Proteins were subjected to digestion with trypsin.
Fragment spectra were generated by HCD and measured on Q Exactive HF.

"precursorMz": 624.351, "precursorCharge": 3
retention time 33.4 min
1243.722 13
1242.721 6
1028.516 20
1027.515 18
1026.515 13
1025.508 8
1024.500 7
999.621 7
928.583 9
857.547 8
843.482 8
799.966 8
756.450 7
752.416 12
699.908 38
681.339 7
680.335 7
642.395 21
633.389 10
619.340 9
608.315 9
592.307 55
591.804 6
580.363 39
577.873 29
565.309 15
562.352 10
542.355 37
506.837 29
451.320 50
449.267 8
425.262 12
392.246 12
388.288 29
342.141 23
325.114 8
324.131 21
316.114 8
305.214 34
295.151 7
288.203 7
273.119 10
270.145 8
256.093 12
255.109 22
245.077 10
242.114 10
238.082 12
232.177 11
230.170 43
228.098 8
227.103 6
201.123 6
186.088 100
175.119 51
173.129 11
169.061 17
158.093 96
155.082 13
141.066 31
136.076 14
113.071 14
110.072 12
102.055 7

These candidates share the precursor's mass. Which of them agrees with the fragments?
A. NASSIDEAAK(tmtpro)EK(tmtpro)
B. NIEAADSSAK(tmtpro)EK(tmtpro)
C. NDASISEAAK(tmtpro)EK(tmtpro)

A, peptide NASSIDEAAK(tmtpro)EK(tmtpro). How many b and y ions match? 12 for A, 4 for B and 6 for C.

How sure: 0.99
Ion assignments: y1 at 451.320, y2 at 580.363, y3^2 at 506.837, y4^2 at 542.355, y5^2 at 577.873, y6^2 at 642.395, y7^2 at 699.908, y8^2 at 756.450, y9^2 at 799.966, y10^2 at 843.482, b2 at 186.088, b3 at 273.119, y2-H2O at 562.352, y6-H2O^2 at 633.389, b2-NH3 at 169.061, b3-H2O at 255.109, b3-NH3 at 256.093, b4-H2O at 342.141, a2 at 158.093, SI-CO internal at 173.129, SI internal at 201.123, DE internal at 245.077, DEA internal at 316.114, E immonium at 102.055, intact tag at 305.214